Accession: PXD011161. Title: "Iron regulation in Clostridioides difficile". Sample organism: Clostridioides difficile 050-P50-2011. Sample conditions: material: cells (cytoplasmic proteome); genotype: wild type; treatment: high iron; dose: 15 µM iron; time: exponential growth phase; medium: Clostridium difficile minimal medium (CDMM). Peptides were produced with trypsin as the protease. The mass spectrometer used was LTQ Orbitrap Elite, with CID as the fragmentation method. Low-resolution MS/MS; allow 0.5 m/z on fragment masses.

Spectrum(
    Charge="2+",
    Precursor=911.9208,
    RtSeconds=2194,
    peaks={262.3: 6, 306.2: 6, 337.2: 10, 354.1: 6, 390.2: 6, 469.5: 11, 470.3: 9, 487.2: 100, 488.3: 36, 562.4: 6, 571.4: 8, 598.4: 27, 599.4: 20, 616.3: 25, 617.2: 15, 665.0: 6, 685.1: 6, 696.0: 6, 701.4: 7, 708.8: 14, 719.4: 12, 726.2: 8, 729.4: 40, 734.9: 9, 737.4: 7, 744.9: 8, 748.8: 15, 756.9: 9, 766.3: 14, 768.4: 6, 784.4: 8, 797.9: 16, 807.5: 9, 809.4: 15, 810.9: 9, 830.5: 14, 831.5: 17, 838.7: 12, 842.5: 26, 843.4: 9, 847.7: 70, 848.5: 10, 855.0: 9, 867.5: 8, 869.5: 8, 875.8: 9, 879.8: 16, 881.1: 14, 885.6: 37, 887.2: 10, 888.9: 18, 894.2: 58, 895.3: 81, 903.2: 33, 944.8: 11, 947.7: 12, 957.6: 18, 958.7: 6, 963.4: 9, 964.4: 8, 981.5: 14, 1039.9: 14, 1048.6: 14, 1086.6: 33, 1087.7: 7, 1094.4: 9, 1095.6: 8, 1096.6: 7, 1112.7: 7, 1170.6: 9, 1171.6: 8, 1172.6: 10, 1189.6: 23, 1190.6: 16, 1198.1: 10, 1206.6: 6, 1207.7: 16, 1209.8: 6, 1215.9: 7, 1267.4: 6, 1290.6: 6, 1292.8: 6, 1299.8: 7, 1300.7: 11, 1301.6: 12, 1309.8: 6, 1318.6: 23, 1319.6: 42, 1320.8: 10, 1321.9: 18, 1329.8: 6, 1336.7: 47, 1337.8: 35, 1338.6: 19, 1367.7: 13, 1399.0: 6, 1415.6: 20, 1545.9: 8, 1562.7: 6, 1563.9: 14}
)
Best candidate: EYDSNKEDIIEPENK (confident, 99%)
Molecular formula: C77H119N19O32 | Monoisotopic mass: 1821.8269 Da | Intensity explained: 45% | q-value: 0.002 | Measured neutral mass: 1821.827 Da | Order not fixed by the main ion series: Y2-S4, N5-K6, P12-E13, N14-K15
Fragment matches:
m/z 487.2: y4
m/z 488.3: y4 isotope
m/z 598.4: y5-H2O
m/z 616.3: y5
m/z 665.0: y11++
m/z 719.4: b6-H2O
m/z 729.4: y6
m/z 737.4: b6
m/z 842.5: y7
m/z 843.4: y7 isotope
m/z 847.7: y14++
m/z 903.2: parent-H2O++
m/z 957.6: y8
m/z 958.7: y8 isotope
m/z 963.4: b8-H2O
m/z 981.5: b8
m/z 1086.6: y9
m/z 1087.7: y9 isotope
m/z 1094.4: b9
m/z 1095.6: b9 isotope
m/z 1189.6: b10-H2O
m/z 1207.7: b10
m/z 1318.6: b11-H2O
m/z 1319.6: b11-NH3
m/z 1320.8: b11-NH3 isotope
m/z 1336.7: b11
m/z 1337.8: b11 isotope
m/z 1415.6: y12 or b12-H2O
m/z 1562.7: b13